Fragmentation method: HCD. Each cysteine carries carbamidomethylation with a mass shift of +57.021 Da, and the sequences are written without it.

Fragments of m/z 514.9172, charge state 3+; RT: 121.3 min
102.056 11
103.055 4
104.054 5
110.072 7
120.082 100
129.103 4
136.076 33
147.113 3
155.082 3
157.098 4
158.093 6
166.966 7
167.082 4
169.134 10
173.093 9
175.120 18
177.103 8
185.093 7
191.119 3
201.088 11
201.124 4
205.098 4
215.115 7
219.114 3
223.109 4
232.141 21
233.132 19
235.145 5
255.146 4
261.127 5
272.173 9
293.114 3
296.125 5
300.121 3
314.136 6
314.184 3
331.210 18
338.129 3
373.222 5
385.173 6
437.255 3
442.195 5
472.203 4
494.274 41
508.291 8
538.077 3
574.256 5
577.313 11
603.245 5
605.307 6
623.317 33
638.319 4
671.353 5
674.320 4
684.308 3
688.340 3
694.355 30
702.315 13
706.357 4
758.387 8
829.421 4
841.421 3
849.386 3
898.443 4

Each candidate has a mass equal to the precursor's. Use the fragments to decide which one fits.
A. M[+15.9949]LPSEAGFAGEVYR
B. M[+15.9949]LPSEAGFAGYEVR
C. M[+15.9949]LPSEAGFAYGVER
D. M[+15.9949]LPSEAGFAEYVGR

Choice D (M[+15.9949]LPSEAGFAEYVGR). Ion matches (b and y): 10 for A, 9 for B, 9 for C and 12 for D.

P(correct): 99%
Annotated peaks:
  120.082 Imm-F
  494.274 y4+
  623.317 y5+
  136.076 Imm-Y
  694.355 y6+
  232.141 y2+
  233.132 a2+
  331.210 y3+
  175.120 y1+
  702.315 b7+
  201.088 EA internal
  102.056 Imm-E
  173.093 EA-CO internal
  177.103 GF-CO internal
  215.115 y2-NH3+
  385.173 PSEA internal
  314.136 PSE internal
  605.307 y5-H2O+
  158.093 y1-NH3+
  296.125 PSE-H2O internal
  261.127 b2+
  574.256 b5+
  104.054 Imm-M
  442.195 PSEAG internal
  157.098 VG internal
  129.103 VG-CO internal
  205.098 GF internal
  898.443 y8+
  638.319 b7-CH4SO+
  674.320 a7+
  191.119 FA-CO internal
  684.308 b7-H2O+
  849.386 b8+
  841.421 y7+
  293.114 EY internal
  314.184 y3-NH3+
  219.114 FA internal
Another precursor seems to contribute: PSDTAMLASYAVYR (3+, m/z 515.59): b2+ 185.093, b3+ 300.121, y3+ 437.255, b5+ 472.203, y4+ 508.291, b6+ 603.245, y5+ 671.353, y6+ 758.387, y7+ 829.421